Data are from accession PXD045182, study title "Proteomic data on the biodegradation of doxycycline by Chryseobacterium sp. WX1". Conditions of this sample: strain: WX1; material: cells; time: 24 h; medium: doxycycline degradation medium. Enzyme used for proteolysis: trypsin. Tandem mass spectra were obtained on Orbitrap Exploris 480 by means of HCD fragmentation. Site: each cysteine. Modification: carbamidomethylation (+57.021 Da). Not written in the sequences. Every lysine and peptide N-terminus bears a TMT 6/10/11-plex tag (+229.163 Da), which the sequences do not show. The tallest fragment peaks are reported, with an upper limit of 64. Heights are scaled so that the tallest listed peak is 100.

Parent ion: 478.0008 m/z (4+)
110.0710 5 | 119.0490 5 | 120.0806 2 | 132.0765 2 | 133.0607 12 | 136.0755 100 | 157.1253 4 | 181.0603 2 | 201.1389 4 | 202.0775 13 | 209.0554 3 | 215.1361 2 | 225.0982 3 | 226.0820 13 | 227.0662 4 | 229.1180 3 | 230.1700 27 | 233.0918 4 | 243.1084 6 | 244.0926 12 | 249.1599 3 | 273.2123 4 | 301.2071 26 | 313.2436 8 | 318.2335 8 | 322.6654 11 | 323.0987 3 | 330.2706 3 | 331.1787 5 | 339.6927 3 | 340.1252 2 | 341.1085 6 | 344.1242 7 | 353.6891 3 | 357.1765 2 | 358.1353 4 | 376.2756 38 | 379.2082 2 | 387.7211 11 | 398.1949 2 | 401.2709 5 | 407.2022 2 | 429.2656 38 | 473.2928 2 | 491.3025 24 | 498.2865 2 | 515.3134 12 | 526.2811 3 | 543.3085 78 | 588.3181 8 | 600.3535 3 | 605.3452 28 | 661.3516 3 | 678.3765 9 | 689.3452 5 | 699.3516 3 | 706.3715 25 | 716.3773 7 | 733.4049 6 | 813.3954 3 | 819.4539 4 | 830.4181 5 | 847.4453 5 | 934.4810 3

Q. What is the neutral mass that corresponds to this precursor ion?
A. The value is 1907.974 Da, the product of (m/z − 1.00728) and 4.

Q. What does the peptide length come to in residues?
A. 12 residues long.

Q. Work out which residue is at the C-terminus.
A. That is lysine (K).

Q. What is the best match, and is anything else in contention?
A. AQNYIDQNQNDK, 99%

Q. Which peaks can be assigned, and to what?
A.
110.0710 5 [unassigned] | 119.0490 5 [unassigned] | 120.0806 2 [unassigned] | 132.0765 2 [unassigned] | 133.0607 12 [unassigned] | 136.0755 100 [Y immonium] | 157.1253 4 [unassigned] | 181.0603 2 [unassigned] | 201.1389 4 [unassigned] | 202.0775 13 [unassigned] | 209.0554 3 [unassigned] | 215.1361 2 [unassigned] | 225.0982 3 [unassigned] | 226.0820 13 [unassigned] | 227.0662 4 [unassigned] | 229.1180 3 [int ID] | 230.1700 27 [cleaved tag] | 233.0918 4 [unassigned] | 243.1084 6 [int QN] | 244.0926 12 [int DQ] | 249.1599 3 [unassigned] | 273.2123 4 [a1] | 301.2071 26 [b1] | 313.2436 8 [unassigned] | 318.2335 8 [unassigned] | 322.6654 11 [unassigned] | 323.0987 3 [unassigned] | 330.2706 3 [unassigned] | 331.1787 5 [unassigned] | 339.6927 3 [unassigned] | 340.1252 2 [unassigned] | 341.1085 6 [unassigned] | 344.1242 7 [unassigned] | 353.6891 3 [unassigned] | 357.1765 2 [int IDQ] | 358.1353 4 [int DQN] | 376.2756 38 [y1] | 379.2082 2 [unassigned] | 387.7211 11 [unassigned] | 398.1949 2 [unassigned] | 401.2709 5 [a2] | 407.2022 2 [unassigned] | 429.2656 38 [b2] | 473.2928 2 [y2-H2O] | 491.3025 24 [y2] | 498.2865 2 [unassigned] | 515.3134 12 [a3] | 526.2811 3 [b3-NH3] | 543.3085 78 [b3] | 588.3181 8 [y3-NH3] | 600.3535 3 [unassigned] | 605.3452 28 [y3] | 661.3516 3 [unassigned] | 678.3765 9 [a4] | 689.3452 5 [b4-NH3] | 699.3516 3 [unassigned] | 706.3715 25 [b4] | 716.3773 7 [y4-NH3] | 733.4049 6 [y4] | 813.3954 3 [unassigned] | 819.4539 4 [b5] | 830.4181 5 [y5-NH3] | 847.4453 5 [y5] | 934.4810 3 [b6]

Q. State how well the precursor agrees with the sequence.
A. Against the calculated m/z of 478.0009, the error is -0.1 ppm.

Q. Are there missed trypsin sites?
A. Missed cleavages: none.